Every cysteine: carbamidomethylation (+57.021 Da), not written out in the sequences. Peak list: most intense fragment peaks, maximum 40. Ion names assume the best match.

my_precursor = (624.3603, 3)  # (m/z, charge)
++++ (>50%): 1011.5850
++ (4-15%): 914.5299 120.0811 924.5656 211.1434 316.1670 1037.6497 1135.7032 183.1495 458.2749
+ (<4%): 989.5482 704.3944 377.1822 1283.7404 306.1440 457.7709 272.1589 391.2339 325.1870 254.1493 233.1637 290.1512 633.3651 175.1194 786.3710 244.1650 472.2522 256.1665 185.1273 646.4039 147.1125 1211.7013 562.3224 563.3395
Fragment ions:
175.1194: y1 +R
562.3224: y4 +HLH
633.3651: y5 +A
704.3944: y6 +A
914.5299: y8 +PL
457.7709: y8²⁺
1011.5850: y9 +P
1211.7013: y11 +SL
316.1670: b3-H2O
183.1495: internal-LP-CO
185.1273: internal-AL
211.1434: internal-LP
254.1493: internal-LAS-H2O
256.1665: internal-AAL
272.1589: internal-LAS
290.1512: internal-FAA
306.1440: internal-SFA
377.1822: internal-SFAA
120.0811: Imm-F
Putative peptide: VSFAALASLPPLAAHLHR (90%)
PTMs: none
Formula: C87H139N25O21
Calculated monoisotopic mass: 1870.0577 Da
Precursor mass error: +0.7 ppm
Explained intensity: 80%
Bond coverage: 7 of 17
Organism: Trichoplusia ni
Order not fixed by the main ion series: V1-A7, S8-L9, P11-L12, H15-H17

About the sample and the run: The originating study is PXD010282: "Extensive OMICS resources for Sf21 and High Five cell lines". Species in the dataset: Spodoptera frugiperda and Trichoplusia ni. The sample: strain: High Five; material: cells; extract: tryptic peptides, high pH reversed-phase prefractionated; method: MaxQuant Andromeda peak list, HCD FTMS. Digestion was done with trypsin. The software merged each recognised isotope cluster into one peak at charge 1.